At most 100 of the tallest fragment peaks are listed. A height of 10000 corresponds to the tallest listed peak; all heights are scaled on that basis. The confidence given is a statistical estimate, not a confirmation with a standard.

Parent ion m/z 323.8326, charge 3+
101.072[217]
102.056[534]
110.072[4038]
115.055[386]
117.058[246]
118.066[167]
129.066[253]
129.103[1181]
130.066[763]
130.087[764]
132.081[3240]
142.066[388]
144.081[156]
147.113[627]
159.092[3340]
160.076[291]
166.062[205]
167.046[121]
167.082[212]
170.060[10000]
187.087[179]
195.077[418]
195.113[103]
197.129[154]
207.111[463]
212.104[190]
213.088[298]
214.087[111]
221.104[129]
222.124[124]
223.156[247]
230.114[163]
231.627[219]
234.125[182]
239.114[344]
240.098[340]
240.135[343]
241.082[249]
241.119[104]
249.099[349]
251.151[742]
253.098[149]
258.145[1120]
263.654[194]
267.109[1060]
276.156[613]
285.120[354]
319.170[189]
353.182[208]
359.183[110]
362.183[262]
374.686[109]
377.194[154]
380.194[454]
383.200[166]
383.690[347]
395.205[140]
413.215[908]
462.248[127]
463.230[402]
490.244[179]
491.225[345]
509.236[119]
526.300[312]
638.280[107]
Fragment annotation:
110.072  H immonium
159.092  W immonium
129.103  y(1)-H2O
258.145  y(2)-H2O
413.215  y(3)
130.087  y(1)-NH3
147.113  y(1)
276.156  y(2)
102.056  E immonium
207.111  y(3)^2+
380.194  ELH internal
383.690  y(6)-NH3^2+
526.300  y(4)
362.183  ELH-H2O internal
101.072  Q immonium
263.654  y(4)^2+
319.170  y(5)-H2O^2+
383.200  y(6)-H2O^2+
395.205  y(3)-H2O
509.236  ELHE internal
Peptide candidates: {"WQELHEK": "highly likely"}
Molecular formula: C44H64N12O13
Error: +4.5 ppm
Share of listed intensity explained: 39%
Bonds covered: 4 of 6
Source protein: Apolipoprotein A-I (APOA1, A0A9L0RR06)
Position in protein: 142-148
Stretches of unproven order: W1-E3

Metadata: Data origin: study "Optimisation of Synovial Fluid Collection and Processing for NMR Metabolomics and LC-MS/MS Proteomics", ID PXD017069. The sample analysed here came from Equus caballus. Sample details: material: synovial fluid; digestion: Lys-C then trypsin. Protein cleavage by trypsin. Data were collected on Q Exactive.